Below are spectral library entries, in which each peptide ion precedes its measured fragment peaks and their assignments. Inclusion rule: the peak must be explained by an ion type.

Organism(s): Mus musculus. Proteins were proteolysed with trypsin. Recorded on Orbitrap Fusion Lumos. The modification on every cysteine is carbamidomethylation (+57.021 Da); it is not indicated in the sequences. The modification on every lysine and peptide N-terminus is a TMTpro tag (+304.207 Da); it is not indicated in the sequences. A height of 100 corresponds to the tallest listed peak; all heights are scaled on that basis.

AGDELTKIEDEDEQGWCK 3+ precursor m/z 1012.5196
305.214;93.3 = intact tag
348.256;29.3 = a1
376.251;51.9 = b1
451.319;82.6 = y1
548.299;85.1 = b3
611.349;100.0 = y2
649.346;16.5 = a4
677.341;47.1 = b4
790.425;47.6 = b5
797.429;36.2 = y3
854.449;92.4 = y4
891.467;21.5 = b6
965.481;19.1 = y5-17
1111.549;40.9 = y6
1226.576;17.4 = y7
1323.780;44.9 = b7
1680.926;50.7 = b10
1925.000;38.6 = b12
Assignment confidence: 0.99

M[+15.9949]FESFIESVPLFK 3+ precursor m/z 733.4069
120.081;40.2 = imm. F
183.149;21.8 = int PL-28
197.128;6.0 = int VP
207.112;3.1 = int SF-28
211.144;11.4 = int PL
215.139;7.3 = int IE-28
225.123;3.4 = int IE-18
233.164;5.5 = int FI-28
235.107;4.7 = int SF
243.134;9.7 = int IE
261.159;4.9 = int FI
305.214;11.7 = intact tag
348.191;3.7 = int SFI
404.766;5.6 = y4^2
451.320;62.6 = y1
452.249;17.8 = b1
535.320;2.8 = b2-64
571.322;3.7 = a2
598.388;60.0 = y2
599.318;12.2 = b2
664.362;7.9 = b3-64
711.472;18.1 = y3
728.360;36.0 = b3
751.393;9.7 = b4-64
787.396;2.6 = a4
797.381;46.8 = b4-18
808.524;100.0 = y4
815.391;51.6 = b4
898.461;13.0 = b5-64
934.465;12.0 = a5
944.449;25.5 = b5-18
962.459;77.7 = b5
1011.545;6.1 = b6-64
1075.543;11.3 = b6
1140.586;6.3 = b7-64
1204.584;4.9 = b7
1227.621;4.8 = b8-64
1273.606;18.2 = b8-18
1291.614;4.2 = b8
Assignment confidence: 0.99

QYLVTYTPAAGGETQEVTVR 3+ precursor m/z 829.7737
136.075;100.0 = imm. Y
158.092;16.1 = y1-17
175.119;39.0 = y1
305.214;62.4 = intact tag
433.272;55.6 = b1
474.305;11.9 = y4
596.336;88.9 = b2
709.419;67.0 = b3
808.486;33.9 = b4
832.447;21.8 = y7
891.527;31.4 = b5-18
909.536;19.1 = b5
1018.513;19.5 = y9
1057.521;16.2 = y10-18
1075.533;37.2 = y10
1146.576;22.2 = y11
1217.604;26.3 = y12
1314.661;61.7 = y13
1415.712;16.9 = y14
Assignment confidence: 0.99

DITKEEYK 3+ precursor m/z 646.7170
136.075;12.8 = imm. Y
305.214;58.2 = intact tag
420.241;92.1 = b1
451.319;100.0 = y1
533.325;14.2 = b2
533.842;5.9 = b4^2
614.383;27.8 = y2
634.374;9.6 = b3
694.405;22.9 = y6-18^2
743.427;11.2 = y3
872.465;21.1 = y4
1324.759;15.2 = b6
1938.136;24.4 = prec
Assignment confidence: 0.99